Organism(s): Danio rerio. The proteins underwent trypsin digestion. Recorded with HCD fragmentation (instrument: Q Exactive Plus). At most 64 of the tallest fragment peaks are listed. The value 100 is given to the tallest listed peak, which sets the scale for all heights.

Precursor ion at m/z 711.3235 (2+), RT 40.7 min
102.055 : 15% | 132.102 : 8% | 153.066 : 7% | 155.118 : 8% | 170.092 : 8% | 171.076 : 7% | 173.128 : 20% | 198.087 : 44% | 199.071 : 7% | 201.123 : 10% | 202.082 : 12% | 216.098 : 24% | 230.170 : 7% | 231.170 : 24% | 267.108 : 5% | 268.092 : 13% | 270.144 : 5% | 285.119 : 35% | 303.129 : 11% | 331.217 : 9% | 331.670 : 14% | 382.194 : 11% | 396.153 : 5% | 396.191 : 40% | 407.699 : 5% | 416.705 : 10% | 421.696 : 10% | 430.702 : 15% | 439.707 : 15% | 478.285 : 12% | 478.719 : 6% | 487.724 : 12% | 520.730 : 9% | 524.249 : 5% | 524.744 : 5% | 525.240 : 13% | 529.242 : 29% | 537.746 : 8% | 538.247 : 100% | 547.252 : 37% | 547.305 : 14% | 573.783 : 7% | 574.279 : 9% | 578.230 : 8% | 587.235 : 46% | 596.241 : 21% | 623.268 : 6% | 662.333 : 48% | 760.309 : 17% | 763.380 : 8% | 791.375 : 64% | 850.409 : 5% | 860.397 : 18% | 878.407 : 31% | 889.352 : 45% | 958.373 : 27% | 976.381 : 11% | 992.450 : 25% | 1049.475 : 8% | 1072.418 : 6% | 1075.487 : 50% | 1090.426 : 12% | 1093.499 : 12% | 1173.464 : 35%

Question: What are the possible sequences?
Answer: (tmt)-TFS(ph)DESNTVI
Assignment confidence: confident

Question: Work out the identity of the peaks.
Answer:
b5-H3PO4 791.375
y6 662.333
b5 889.352
b8-H2O 1173.464
int SNT-H2O 285.119
b6-H3PO4 878.407
b6-H2O 958.373
b7-H3PO4 992.450
y2 231.170
b4 760.309
immonium E 102.055
b3-H3PO4 547.305
b8-H3PO4 1093.499
b2 478.285
b7 1090.426
int SNT 303.129
b6 976.381
b1 331.217
y1 132.102
tag ion 230.170
b7-H2O 1072.418

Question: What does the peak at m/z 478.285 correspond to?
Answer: That's b2 at m/z 478.285, in other words the first 2 residues (TF), charge 1+.

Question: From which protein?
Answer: Phospholipid-transporting ATPase (atp11c, A0A8M9PUH0), residues 1130 to 1139.

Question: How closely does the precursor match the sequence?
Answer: By calculation the m/z is 711.3236, which means an error of -0.1 ppm.

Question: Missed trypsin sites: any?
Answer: No missed sites.